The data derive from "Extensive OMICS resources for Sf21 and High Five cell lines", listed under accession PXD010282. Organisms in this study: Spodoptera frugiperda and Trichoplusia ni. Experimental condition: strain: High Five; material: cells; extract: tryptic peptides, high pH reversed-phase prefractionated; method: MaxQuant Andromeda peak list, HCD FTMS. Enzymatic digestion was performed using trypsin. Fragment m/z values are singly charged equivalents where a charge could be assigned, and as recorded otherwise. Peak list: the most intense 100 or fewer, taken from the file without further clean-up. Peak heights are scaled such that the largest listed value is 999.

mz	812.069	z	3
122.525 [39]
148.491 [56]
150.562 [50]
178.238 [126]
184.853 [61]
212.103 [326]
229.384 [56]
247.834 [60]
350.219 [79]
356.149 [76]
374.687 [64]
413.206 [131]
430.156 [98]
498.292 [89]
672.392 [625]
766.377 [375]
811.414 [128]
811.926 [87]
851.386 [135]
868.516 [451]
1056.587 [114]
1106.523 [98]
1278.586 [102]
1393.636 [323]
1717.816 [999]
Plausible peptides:
1) LVHATDEPEEEQTSPVPTVDIK 60%
2) another sequence or form 40%
Fragment matches: b3 = 350.22 | b7-H2O++ = 374.69 | internal-PTVD = 413.21 | y6 = 672.39 | b7 = 766.38 | y8 = 868.52 | y10 = 1056.59